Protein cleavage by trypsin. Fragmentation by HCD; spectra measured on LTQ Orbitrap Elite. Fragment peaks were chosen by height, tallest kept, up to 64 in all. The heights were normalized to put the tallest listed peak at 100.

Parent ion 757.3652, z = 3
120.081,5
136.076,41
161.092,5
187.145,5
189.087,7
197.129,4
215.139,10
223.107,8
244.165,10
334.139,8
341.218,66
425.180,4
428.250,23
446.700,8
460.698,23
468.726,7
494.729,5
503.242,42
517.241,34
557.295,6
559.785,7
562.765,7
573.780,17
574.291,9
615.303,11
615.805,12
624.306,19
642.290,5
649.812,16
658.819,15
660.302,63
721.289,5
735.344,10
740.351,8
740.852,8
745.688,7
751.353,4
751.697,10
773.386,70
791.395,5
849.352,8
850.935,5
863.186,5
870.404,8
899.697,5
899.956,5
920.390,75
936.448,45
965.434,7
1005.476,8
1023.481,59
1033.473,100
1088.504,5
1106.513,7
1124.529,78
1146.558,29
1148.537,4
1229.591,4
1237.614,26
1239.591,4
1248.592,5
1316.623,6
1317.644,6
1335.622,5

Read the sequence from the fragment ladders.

The 3+ precursor ion, m/z 757.3652, has neutral mass 2269.074 Da.

y-ion series, C-terminus onward, starting at 19.018 (water plus a proton):
y2 244.165: +225.147 = a gap that may be K + P (this step gives no order)
y3 341.218: +97.053 = P
y4 428.250: +87.032 = S
y5 557.295: +129.045 = E
y6 660.302: +103.007 = C
y7 773.386: +113.084 = L/I
y8 936.448: +163.062 = Y
y9 1023.481: +87.033 = S
y10 1124.529: +101.048 = T
y11 1237.614: +113.085 = L/I
From: last y ion; to: whole peptide (MH+); difference: 1032.47 = a gap (residues unknown)

b series | from N-terminus | start H+ (1.007):
b(n) 721.289: +720.282 = a gap (residues unknown)
b(n) 849.352: +128.063 = Q
b(n) 920.390: +71.038 = A
b(n) 1033.473: +113.083 = L/I
b(n) 1146.558: +113.085 = L/I

That gives [gap 720.282]QALLTSYLCESP[gap 225.147]; these steps do not settle the rest. Read L as L or I.

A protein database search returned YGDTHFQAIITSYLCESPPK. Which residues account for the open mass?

Gap 720.282 -> YGDTHF (720.287)
Gap 225.147 -> PK (225.148)
Total: 2269.073 Da calculated, 2269.074 Da from the precursor.

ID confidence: high
Peak annotations:
120.081	immonium F
136.076	immonium Y
161.092	TS-CO internal
187.145	IT-CO internal
189.087	TS internal
197.129	IT-H2O internal
215.139	IT internal
244.165	y(2)+
341.218	y(3)+
425.180	b(7)++
428.250	y(4)+
460.698	b(8)++
468.726	y(8)++
503.242	y(9)-H2O++
517.241	b(9)++
557.295	y(5)+
562.765	y(10)++
573.780	b(10)++
615.303	b(11)-H2O++
615.805	b(11)-H2O++ M+1
624.306	b(11)++
642.290	y(6)-H2O+
658.819	b(12)-H2O++
660.302	y(6)+
721.289	b(6)+
740.351	b(13)-H2O++
740.852	b(13)-H2O++ M+1
773.386	y(7)+
849.352	b(7)+
920.390	b(8)+
936.448	y(8)+
965.434	b(17)++
1005.476	y(9)-H2O+
1023.481	y(9)+
1033.473	b(9)+
1106.513	y(10)-H2O+
1124.529	y(10)+
1146.558	b(10)+
1229.591	b(11)-H2O+
1237.614	y(11)+
1316.623	b(12)-H2O+